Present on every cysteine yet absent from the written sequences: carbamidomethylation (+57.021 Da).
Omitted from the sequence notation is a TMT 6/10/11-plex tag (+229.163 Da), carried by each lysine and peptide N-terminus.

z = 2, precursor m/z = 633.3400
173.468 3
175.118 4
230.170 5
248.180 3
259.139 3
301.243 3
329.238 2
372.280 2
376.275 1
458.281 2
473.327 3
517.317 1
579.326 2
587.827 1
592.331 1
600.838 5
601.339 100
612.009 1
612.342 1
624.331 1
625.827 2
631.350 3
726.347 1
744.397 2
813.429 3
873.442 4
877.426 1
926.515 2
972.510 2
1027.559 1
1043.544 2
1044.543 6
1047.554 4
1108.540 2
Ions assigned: y1 175.118, b1 329.238, b2 458.281, b6 877.426, y2-NH3 259.139, y7-CH4SO 744.397, y8-CH4SO 873.442, b6-CH4SO 813.429, b7-CH4SO 926.515, b8-CH4SO 1027.559, a1 301.243, parent-CH4SO++ 601.339, parent-H2O++ 624.331, intact tag 230.170
Best match: VESM[Oxidation]GQITR
Probability correct: 90%
Lower-ranked matches: none
PTMs: oxidation on M4 | Chemical formula: C49[13C]4H93N14[15N]O18S | Theoretical neutral mass: 1264.6648 Da | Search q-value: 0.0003 | Protein match: Defective in cullin neddylation protein (CTHT_0072200, G0SFU8) | Taxon: Chaetomium thermophilum | Observed mass: 1264.665 Da | Order not shown by the fragments: S3-Q6, I7-T8

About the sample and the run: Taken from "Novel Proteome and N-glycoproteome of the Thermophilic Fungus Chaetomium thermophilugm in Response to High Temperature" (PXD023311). The sample was obtained from Thermochaetoides thermophila. The sample: strain: CGMCC 3.17990; material: mycelium; medium: CCM medium; time: 3 days growth; temperature: 30, 50 and 55 °C mixed in one TMT set; fraction: 6. For digestion, trypsin was used. Which instrument and fragmentation? Q Exactive Plus and HCD.